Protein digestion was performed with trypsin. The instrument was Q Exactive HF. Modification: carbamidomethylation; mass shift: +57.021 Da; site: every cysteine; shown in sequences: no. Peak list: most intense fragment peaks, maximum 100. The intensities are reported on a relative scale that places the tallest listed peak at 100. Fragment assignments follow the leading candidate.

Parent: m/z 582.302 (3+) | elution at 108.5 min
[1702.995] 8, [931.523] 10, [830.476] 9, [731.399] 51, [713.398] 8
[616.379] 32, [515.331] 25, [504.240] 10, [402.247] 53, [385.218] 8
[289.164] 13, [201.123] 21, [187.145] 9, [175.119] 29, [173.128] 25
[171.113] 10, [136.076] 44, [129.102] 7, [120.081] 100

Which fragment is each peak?
immonium F (120.081), immonium Y (136.076), b2 (171.113), int(TV-CO) (173.128), y1 (175.119), int(TV) (201.123), y2 (289.164), y3-NH3 (385.218), y3 (402.247), y4 (515.331), y5 (616.379), y6-H2O (713.398), y6 (731.399), y7 (830.476), y8 (931.523)

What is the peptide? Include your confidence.
LGADFYFTVDTIINR (very strong)

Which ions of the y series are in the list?
y1, y2, y3, y4, y5, y6, y7 and y8.

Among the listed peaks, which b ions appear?
b2.

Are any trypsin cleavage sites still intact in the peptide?
Missed sites: 0.